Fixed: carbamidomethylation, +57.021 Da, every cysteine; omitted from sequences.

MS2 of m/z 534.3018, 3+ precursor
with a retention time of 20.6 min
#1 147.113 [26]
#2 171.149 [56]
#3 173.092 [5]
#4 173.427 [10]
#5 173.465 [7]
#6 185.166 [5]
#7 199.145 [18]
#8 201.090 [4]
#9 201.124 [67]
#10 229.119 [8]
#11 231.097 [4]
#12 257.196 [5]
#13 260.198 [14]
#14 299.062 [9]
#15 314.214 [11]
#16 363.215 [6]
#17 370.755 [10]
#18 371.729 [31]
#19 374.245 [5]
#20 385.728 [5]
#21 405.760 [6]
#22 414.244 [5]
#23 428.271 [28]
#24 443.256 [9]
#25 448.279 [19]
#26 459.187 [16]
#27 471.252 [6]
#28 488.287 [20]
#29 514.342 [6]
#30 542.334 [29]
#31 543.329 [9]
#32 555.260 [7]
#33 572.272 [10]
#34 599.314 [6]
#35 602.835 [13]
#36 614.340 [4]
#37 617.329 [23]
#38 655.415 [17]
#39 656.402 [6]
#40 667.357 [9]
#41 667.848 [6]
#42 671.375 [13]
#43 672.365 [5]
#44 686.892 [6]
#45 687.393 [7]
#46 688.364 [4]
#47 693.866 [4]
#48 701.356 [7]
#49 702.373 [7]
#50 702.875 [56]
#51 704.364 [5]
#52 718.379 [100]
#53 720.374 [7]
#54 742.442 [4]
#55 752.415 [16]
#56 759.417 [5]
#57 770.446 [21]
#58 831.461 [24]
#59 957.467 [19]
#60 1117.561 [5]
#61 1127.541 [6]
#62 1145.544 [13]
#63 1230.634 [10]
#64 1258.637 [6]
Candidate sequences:
- DIKKGEVITENNIK 99%
Mods: none
Elemental formula: C69H121N19O24
Taxon: Fusobacterium nucleatum
Identified fragments: {"718.379": "y6+", "201.124": "a2+", "542.334": "b5+", "147.113": "y1+", "831.461": "y7+", "617.329": "y5+", "770.446": "b7+", "488.287": "y4+", "459.187": "internal TENN", "260.198": "y2+", "671.375": "b6+", "443.256": "internal EVIT", "229.119": "b2+", "701.356": "y6-NH3+", "687.393": "y12++ iso1", "686.892": "y12++", "471.252": "y4-NH3+", "514.342": "a5+", "599.314": "y5-H2O+", "374.245": "y3+", "385.728": "b7++", "231.097": "internal TE", "614.340": "b11++"}

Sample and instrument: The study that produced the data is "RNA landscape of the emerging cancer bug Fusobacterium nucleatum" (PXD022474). Sample from Fusobacterium nucleatum subsp. nucleatum ATCC 23726. The sample: strain: ATCC 23726. The peptides result from digestion with trypsin. MS instrument: Orbitrap Fusion | fragmentation: HCD.